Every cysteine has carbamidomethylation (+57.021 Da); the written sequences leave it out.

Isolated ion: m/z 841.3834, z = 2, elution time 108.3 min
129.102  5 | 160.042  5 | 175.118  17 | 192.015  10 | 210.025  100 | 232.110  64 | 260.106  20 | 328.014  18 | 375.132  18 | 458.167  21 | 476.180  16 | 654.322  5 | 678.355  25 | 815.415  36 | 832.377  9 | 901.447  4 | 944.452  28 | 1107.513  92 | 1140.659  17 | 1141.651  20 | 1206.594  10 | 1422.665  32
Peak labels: 175.118 is y1+ | 678.355 is y6+ | 815.415 is y7+ | 944.452 is y8+ | 1107.513 is y9+ | 1206.594 is y10+ | 654.322 is y11++ | 1422.665 is y12+ | 260.106 is b2+ | 375.132 is b3+ | 476.180 is b4+ | 458.167 is b4-H2O+ | 232.110 is a2+ | 832.377 is prec-H2O++
Peptide call: CVDTVYEHGEFAVR
Match probability: 0.99
Other possibilities: none found
Elemental formula: C73H108N20O24S
Theoretical neutral mass: 1680.7566 Da
Bonds covered: 8 of 13
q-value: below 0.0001
Protein: Transcription-repair-coupling factor (mfd, Q88KZ1)
Location: 152-165
Species: Pseudomonas putida
Neutral mass: 1680.752 Da

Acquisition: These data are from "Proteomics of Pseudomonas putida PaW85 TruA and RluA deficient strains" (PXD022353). The sample was taken from Pseudomonas putida KT2440. Recorded for this sample: strain: PaW85 (KT2440 isogenic); material: whole cells; genotype: rluA deletion; medium: M9 glucose + casamino acids; time: mid-log phase. Digestion: trypsin. The mass spectrometer used for acquisition was LTQ Orbitrap XL.